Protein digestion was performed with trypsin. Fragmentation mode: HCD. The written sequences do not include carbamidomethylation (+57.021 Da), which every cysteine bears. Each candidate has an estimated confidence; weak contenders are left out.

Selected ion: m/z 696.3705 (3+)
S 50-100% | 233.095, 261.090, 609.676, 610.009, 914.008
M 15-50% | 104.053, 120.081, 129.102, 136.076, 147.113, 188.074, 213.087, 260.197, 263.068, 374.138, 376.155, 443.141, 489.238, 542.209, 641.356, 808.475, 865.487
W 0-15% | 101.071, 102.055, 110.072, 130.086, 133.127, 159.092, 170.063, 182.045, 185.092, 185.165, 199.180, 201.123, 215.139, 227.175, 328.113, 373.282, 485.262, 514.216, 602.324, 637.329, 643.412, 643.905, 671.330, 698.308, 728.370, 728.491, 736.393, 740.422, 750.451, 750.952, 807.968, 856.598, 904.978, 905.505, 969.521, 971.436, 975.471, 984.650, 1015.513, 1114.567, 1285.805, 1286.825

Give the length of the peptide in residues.
The peptide is 18 residues long.

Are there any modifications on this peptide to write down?
No modifications to list.

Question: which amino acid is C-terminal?
That is lysine (K).

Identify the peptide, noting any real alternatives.
MEPDDDVSTLQKEILILK
Posterior probability: 99%

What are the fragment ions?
[(147.113, "y1+"), (260.197, "y2+"), (373.282, "y3+"), (728.491, "y6+"), (856.598, "y7+"), (984.650, "y8+"), (1285.805, "y11+"), (643.412, "y11++"), (750.451, "y13++"), (807.968, "y14++"), (865.487, "y15++"), (914.008, "y16++"), (609.676, "y16+++"), (261.090, "b2+"), (129.102, "y1-H2O+"), (130.086, "y1-NH3+"), (905.505, "y16-NH3++"), (969.521, "y17-H2O++"), (233.095, "a2+"), (328.113, "internal PDD"), (443.141, "internal PDDD"), (542.209, "internal PDDDV"), (101.071, "Q immonium"), (102.055, "E immonium"), (104.053, "M immonium"), (610.009, "y16+++ M+1"), (750.952, "y13++ M+1"), (808.475, "y14++ M+1")]